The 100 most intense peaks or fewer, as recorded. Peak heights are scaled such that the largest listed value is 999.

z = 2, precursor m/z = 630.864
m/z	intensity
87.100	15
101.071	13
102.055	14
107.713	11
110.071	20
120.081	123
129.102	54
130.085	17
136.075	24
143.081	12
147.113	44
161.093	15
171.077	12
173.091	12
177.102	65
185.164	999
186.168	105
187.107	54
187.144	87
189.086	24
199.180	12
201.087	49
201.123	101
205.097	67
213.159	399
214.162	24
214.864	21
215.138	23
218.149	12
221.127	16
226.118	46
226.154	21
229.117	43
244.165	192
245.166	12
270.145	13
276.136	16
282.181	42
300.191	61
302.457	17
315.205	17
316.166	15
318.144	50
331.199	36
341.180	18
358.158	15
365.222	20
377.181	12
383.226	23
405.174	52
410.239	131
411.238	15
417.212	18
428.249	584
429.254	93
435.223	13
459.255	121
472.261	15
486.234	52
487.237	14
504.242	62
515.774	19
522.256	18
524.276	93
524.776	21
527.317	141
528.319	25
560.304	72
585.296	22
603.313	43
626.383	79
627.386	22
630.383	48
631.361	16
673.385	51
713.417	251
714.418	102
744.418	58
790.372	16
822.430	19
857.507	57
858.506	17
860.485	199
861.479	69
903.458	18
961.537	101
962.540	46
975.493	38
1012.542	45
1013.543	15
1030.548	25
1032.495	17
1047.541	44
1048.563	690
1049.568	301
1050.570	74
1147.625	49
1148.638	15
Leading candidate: IVSTFSVVPSPK, confident
Modified residues: none
Calculated monoisotopic mass: 1259.7125 Da
Matched intensity: 72%
Cleavages seen: 11 of 11
Stretches of unproven order: none
Peak assignments:
* 185.16 = a2
* 1048.56 = y10
* 428.25 = y4
* 213.16 = b2
* 1049.57 = y10 iso1
* 713.42 = y7
* 860.49 = y8
* 244.17 = y2
* 527.32 = y5
* 410.24 = y4-H2O
* 120.08 = Imm-F
* 186.17 = a2 iso1
* 714.42 = y7 iso1
* 961.54 = y9
* 429.25 = y4 iso1
* 626.38 = y6
* 1050.57 = y10 iso2
* 300.19 = b3
* 129.10 = y1-H2O
* 187.11 = int(VS)
* 1147.63 = y11
* 962.54 = y9 iso1
* 147.11 = y1
* 282.18 = b3-H2O
* 331.20 = y3
* 528.32 = y5 iso1
* 1030.55 = y10-H2O
* 189.09 = int(ST)
* 214.16 = b2 iso1
* 383.23 = b4-H2O
* 627.39 = y6 iso1
* 226.15 = y2-H2O
* 130.09 = y1-NH3
* 472.26 = y9-H2O++
* 161.09 = int(ST-CO)
* 1148.64 = y11 iso1
* 411.24 = y4-H2O iso1
* 435.22 = int(VSTF)
* 171.08 = int(ST-H2O)
* 245.17 = y2 iso1
Another precursor seems to contribute: GFAELAITPQSK, charge 2, m/z 631.34; its peaks: b2 205.10, b4 405.17, y4 459.26, y5 560.30, y6 673.39, y7 744.42, y8 857.51

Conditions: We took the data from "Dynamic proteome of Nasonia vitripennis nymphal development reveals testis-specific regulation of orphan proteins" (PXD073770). Species of origin: Nasonia vitripennis. Proteolysis: trypsin. Mass spectrometer used: Q Exactive HF.